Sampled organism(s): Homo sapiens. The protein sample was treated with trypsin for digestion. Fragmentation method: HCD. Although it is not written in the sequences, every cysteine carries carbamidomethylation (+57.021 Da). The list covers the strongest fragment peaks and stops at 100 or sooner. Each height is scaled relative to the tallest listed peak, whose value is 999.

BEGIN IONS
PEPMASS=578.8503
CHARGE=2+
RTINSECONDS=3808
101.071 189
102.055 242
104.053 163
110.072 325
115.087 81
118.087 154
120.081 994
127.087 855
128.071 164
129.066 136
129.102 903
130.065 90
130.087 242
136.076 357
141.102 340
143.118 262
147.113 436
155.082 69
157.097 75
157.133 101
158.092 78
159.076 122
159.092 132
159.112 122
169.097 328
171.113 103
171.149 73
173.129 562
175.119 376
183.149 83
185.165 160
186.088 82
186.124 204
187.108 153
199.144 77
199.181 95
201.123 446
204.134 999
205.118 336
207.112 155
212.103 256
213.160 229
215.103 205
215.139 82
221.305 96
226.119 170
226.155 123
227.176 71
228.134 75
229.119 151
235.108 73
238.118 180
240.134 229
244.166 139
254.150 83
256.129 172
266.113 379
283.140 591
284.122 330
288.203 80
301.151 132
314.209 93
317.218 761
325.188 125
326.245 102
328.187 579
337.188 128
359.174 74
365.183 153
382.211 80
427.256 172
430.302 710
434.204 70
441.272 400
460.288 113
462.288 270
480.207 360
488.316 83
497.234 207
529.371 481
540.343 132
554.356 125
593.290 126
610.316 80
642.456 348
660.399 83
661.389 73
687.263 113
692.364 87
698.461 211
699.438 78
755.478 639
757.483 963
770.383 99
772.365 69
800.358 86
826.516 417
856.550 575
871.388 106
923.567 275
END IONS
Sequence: (+43.01)-EKVDLVLLGK, 0.99
Calculated monoisotopic mass: 1155.6863 Da
Intensity explained: 40%
Backbone bonds with an ion: 8 of 9
Taxon: Homo sapiens
Precursor neutral mass: 1155.686 Da
Peak annotations: 147.11 y1 +K | 204.13 y2 +G | 317.22 y3 +L | 430.30 y4 +L | 529.37 y5 +V | 642.46 y6 +L | 757.48 y7 +D | 856.55 y8 +V | 301.15 b2 +(+43.01)-EK | 129.10 y1-H2O | 130.09 y1-NH3 | 186.12 y2-H2O | 187.11 y2-NH3 | 283.14 b2-H2O | 284.12 b2-NH3 | 382.21 b3-H2O | 497.23 b4-H2O | 610.32 b5-H2O | 326.25 int LVL | 328.19 int VDL | 427.26 int VDLV | 441.27 int DLVL | 102.06 E immonium